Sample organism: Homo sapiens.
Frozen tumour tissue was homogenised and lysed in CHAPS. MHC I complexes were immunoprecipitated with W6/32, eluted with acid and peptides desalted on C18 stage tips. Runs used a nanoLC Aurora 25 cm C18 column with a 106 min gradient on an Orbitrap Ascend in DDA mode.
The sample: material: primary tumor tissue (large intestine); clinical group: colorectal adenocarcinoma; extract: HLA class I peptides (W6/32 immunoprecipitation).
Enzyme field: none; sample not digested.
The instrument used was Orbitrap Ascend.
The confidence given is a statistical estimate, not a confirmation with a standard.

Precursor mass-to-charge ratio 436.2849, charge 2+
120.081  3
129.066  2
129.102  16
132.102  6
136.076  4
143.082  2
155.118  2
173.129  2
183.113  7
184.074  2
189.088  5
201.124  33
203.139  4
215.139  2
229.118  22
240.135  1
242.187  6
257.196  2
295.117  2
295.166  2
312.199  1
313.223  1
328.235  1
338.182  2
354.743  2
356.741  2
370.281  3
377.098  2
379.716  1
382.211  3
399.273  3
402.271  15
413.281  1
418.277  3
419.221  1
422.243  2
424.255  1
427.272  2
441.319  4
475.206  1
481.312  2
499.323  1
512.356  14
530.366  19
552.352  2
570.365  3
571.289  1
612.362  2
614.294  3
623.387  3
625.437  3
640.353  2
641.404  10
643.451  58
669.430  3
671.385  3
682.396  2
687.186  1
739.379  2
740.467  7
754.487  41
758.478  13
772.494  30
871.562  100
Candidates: {"VELKKAAL": "confident, 99%"}
PTMs: none | Molecular formula: C40H74N10O11 | Theoretical neutral mass: 870.5539 Da | Mass error: +1.6 ppm | Explained intensity: 72% | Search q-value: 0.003 | Protein's organism: Homo sapiens | Order not shown by the fragments: K5-A6
Labelled peaks:
- 132.102: y1
- 203.139: y2
- 402.271: y4
- 530.366: y5
- 643.451: y6
- 772.494: y7
- 229.118: b2
- 669.430: b6
- 740.467: b7
- 754.487: y7-H2O
- 201.124: a2
- 871.562: precursor
- 143.082: internal AA
- 242.187: internal LK
- 257.196: internal KK
- 328.235: internal KKA
- 370.281: internal LKK
- 399.273: internal KKAA
- 441.319: internal LKKA
- 499.323: internal ELKK